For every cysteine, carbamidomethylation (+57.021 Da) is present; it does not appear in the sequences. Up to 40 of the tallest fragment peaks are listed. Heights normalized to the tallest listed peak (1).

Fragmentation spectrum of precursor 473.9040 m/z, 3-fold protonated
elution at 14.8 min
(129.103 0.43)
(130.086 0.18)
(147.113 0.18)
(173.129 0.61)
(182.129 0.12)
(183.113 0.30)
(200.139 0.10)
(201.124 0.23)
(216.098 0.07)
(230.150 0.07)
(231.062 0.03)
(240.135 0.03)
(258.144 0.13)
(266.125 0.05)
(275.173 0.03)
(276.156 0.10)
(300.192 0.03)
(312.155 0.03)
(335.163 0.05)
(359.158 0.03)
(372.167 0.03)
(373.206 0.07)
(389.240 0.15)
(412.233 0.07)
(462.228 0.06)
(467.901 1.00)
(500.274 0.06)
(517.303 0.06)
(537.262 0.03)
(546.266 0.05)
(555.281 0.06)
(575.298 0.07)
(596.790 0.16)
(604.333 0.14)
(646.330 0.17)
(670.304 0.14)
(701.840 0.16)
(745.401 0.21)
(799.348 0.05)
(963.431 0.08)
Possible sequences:
1. QVTKDDESQLEK (confidence 99%)
Calculated monoisotopic mass: 1418.6889 Da | Bond coverage: 9 of 11 | Neutral mass: 1418.690 Da
Peaks accounted for: 129.10: y1-H2O+, 130.09: y1-NH3+, 147.11: y1+, 173.13: int. VT-CO, 183.11: int. VT-H2O, 200.14: a2+, 201.12: int. VT, 216.10: int. SQ, 230.15: int. TK, 231.06: int. DD, 258.14: y2-H2O+, 276.16: y2+, 312.16: b3-NH3+, 335.16: b6-H2O++, 359.16: int. KDD, 389.24: y3+, 467.90: precursor-H2O+++, 500.27: y4-NH3+, 517.30: y4+, 537.26: y9-H2O++, 546.27: y9++, 555.28: b5-NH3+, 596.79: y10++, 604.33: y5+, 646.33: y11++, 670.30: b6-NH3+, 799.35: b7-NH3+, 963.43: y8+

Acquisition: The material is from Dictyostelium discoideum. The sample: strain: AX3; genotype: wild type; treatment: immunoprecipitation with anti-O-Ser-fucose antibody; extract: anti-FOS immunoprecipitate. Peptides were generated by digestion with trypsin. Spectra were acquired by HCD fragmentation; the instrument was Q Exactive Plus.